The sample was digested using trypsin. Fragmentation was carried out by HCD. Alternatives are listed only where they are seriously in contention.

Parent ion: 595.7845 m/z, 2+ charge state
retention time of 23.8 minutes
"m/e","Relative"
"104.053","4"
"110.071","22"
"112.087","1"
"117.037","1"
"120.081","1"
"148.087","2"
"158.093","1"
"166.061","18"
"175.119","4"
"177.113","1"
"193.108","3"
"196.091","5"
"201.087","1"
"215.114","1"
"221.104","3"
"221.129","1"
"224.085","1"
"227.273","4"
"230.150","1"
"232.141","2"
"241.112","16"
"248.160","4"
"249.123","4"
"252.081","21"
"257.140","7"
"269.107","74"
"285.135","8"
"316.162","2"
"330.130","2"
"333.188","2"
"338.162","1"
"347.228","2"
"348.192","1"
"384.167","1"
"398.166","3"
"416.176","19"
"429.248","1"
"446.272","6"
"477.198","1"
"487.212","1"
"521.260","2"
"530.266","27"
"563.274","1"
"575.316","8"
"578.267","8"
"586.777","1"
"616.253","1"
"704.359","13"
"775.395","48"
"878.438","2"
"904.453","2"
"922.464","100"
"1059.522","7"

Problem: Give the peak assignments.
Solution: 175.119 = y1 +R, 232.141 = y2 +G, 333.188 = y3 +T, 446.272 = y4 +L, 575.316 = y5 +E, 704.359 = y6 +E, 775.395 = y7 +A, 922.464 = y8 +F, 1059.522 = y9 +H, 530.266 = y9++, 269.107 = b2 +MH, 416.176 = b3 +F, 487.212 = b4 +A, 616.253 = b5 +E, 158.093 = y1-NH3, 215.114 = y2-NH3, 316.162 = y3-NH3, 429.248 = y4-NH3, 904.453 = y8-H2O, 521.260 = y9-H2O++, 398.166 = b3-H2O, 241.112 = a2, 586.777 = precursor-H2O++, 201.087 = int AE, 257.140 = int HF-CO, 285.135 = int HF, 330.130 = int AEE, 477.198 = int FAEE, 104.053 = immonium M, 110.071 = immonium H, 112.087 = immonium R-NH3, 120.081 = immonium F

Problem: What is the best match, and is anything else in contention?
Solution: MHFAEELTGR, secure, 99%

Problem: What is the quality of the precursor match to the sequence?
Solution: With a calculated m/z of 595.7848, the error comes to -0.5 ppm.

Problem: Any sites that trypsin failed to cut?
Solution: There are none.

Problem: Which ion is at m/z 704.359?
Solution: At m/z 704.359: y6, corresponding to the last 6 residues (EELTGR), charge 1+.